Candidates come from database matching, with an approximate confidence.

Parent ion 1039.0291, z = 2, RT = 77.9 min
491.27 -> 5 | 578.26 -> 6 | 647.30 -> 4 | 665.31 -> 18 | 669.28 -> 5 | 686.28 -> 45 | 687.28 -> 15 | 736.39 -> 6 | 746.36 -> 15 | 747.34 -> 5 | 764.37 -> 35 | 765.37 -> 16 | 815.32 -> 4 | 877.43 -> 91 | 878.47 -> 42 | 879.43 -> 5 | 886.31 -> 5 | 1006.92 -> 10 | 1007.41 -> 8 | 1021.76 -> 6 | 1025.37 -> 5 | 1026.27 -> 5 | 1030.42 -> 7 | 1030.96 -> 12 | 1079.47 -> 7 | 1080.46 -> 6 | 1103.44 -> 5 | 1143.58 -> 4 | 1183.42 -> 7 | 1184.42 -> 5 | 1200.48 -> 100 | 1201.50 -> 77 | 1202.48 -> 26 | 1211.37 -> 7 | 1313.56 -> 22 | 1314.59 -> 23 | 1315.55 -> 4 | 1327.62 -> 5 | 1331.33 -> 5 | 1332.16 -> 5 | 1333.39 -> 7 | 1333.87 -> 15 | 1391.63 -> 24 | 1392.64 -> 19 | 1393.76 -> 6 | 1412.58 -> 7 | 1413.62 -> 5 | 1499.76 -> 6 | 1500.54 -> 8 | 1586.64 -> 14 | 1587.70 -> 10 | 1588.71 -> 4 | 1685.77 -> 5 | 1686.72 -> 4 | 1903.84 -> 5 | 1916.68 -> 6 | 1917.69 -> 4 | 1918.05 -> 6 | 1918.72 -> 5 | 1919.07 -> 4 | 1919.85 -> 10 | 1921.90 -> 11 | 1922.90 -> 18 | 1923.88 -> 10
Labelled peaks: 686.28 is y5 | 815.32 is y6 +E | 886.31 is y7 +A | 1103.44 is y9 +GC(cam) | 1200.48 is y10 +P | 1313.56 is y11 +L | 1412.58 is y12 +V | 1499.76 is y13 +S | 1586.64 is y14 +S | 1685.77 is y15 +V | 491.27 is b2 +(tmtpro)-SV | 578.26 is b3 +S | 665.31 is b4 +S | 764.37 is b5 +V | 877.43 is b6 +L | 1391.63 is b11 | 669.28 is y5-NH3 | 1183.42 is y10-NH3 | 647.30 is b4-H2O | 746.36 is b5-H2O | 736.39 is a5 | 1030.96 is p-NH3^2+ | 687.28 is y5 isotope | 765.37 is b5 isotope | 878.47 is b6 isotope | 1184.42 is y10-NH3 isotope | 1201.50 is y10 isotope | 1314.59 is y11 isotope | 1392.64 is b11 isotope | 1413.62 is y12 isotope | 1587.70 is y14 isotope | 1686.72 is y15 isotope
Ranking:
* (tmtpro)-SVSSVLPGC(cam)AEPWNNR 0.99
Precursor error: +2.6 ppm | Cleavages seen: 10 of 15 | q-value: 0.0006 | Specificity: one end was not made by the enzyme | Order not fixed by the main ion series: G8-C9, P12-R16

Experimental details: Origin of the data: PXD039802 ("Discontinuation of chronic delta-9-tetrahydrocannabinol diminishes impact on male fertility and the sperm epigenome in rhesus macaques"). The sample was taken from Macaca mulatta. Experimental condition: run type: fraction series; material: seminal fluid; mixed conditions: pre-THC, moderate THC, heavy THC and post-discontinuation samples plus pooled reference. Digest: trypsin. The experiment used Orbitrap Fusion as its mass spectrometer. The fragment scans are low resolution (about ±0.5 m/z).